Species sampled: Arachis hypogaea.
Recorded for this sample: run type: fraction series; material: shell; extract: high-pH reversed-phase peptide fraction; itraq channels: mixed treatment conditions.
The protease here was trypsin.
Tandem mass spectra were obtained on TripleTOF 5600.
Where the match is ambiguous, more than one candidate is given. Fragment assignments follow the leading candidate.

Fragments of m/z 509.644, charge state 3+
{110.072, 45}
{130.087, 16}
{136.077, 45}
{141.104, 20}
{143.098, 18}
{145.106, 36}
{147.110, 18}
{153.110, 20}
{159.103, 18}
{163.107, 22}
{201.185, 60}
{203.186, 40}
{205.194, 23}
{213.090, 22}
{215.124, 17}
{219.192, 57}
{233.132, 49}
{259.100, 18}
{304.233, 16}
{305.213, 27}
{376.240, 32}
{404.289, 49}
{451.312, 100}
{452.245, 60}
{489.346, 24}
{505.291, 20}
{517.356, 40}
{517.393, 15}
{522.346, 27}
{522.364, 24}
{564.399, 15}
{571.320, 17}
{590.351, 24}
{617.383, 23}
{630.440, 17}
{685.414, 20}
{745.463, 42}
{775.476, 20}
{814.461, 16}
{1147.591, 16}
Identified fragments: y(1) 451.312, y(2) 522.346, y(3) 685.414, b(2) 517.356, b(3) 630.440, b(4) 745.463, immonium Y 136.077
Proposed sequence: [iTRAQ8plex]-VLLDPYAK[iTRAQ8plex] 0.99
Chemical formula: C58[13C]14H119N15[15N]2O18 | Calculated monoisotopic mass: 1525.9329 Da | Share of listed intensity explained: 25% | Bonds covered: 6 of 7 | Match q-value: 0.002